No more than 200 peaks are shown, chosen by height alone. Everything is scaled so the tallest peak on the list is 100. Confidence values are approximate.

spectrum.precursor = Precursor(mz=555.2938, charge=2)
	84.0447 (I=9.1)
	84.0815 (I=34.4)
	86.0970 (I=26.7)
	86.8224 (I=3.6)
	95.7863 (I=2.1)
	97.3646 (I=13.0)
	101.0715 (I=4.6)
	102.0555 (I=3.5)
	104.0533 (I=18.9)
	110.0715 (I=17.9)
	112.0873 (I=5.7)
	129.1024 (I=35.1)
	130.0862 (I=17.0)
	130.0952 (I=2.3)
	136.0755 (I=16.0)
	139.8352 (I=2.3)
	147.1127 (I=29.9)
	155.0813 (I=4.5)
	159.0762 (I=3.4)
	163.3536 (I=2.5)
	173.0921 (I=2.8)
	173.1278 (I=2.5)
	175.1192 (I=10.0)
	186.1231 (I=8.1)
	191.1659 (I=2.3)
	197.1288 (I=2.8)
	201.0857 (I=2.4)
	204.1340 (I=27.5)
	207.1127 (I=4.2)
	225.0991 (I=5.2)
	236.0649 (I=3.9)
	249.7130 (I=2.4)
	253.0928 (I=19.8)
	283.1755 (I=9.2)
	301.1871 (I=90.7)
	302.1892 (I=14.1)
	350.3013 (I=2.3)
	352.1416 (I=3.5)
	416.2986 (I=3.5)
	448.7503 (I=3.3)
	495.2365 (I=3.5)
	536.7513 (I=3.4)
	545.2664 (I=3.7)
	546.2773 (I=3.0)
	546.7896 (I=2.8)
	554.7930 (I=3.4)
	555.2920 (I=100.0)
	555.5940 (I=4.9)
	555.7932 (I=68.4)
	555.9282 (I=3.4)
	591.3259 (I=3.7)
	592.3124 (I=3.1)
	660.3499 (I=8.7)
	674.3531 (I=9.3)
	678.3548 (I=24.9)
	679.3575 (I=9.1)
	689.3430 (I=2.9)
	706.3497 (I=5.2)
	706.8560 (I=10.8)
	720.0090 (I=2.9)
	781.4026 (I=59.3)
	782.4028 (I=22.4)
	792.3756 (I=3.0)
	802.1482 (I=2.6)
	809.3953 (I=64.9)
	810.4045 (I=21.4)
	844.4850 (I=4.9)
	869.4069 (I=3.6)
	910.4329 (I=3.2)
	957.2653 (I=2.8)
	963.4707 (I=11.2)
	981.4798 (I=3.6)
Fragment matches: 147.1127 -> y1 +K | 204.1340 -> y2 +G | 301.1871 -> y3 +P | 591.3259 -> b5 | 678.3548 -> b6 +S | 809.3953 -> b7 +M | 963.4707 -> b9 +PG | 129.1024 -> y1-H2O | 130.0862 -> y1-NH3 | 186.1231 -> y2-H2O | 283.1755 -> y3-H2O | 660.3499 -> b6-H2O | 792.3756 -> b7-NH3 | 781.4026 -> a7 | 555.2920 -> p^2 | 155.0813 -> int(PG) | 84.0815 -> Imm-K-NH3 | 86.0970 -> Imm-L/I | 104.0533 -> Imm-M | 112.0873 -> Imm-R-NH3 | 136.0755 -> Imm-Y | 302.1892 -> y3 iso1 | 555.7932 -> p^2 iso1 | 679.3575 -> b6 iso1 | 782.4028 -> a7 iso1 | 810.4045 -> b7 iso1
Plausible peptides:
  RTYIGSMPGK (99%)
Formula: C48H80N14O14S
Theoretical neutral mass: 1108.5699 Da
Mass error: +2.8 ppm
Explained intensity: 77%
Bond coverage: 5 of 9
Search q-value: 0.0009
From protein: Lon protease (lon, A1B832)
Residues: 394-403
Organism: Paracoccus denitrificans
Stretches of unproven order: R1-G5

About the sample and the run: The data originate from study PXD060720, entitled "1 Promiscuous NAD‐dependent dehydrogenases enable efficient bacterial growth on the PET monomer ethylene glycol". Sample from Paracoccus denitrificans SD1. The study asks which enzymes let Paracoccus denitrificans grow on the PET monomer ethylene glycol. Label-free whole-cell proteomics compared cells grown on ethylene glycol with cells grown on glyoxylate, and also profiled laboratory-evolved strains grown on ethylene glycol. Conditions of this sample: material: cells. For digestion, trypsin was used. Acquired on Orbitrap Exploris 480 with HCD.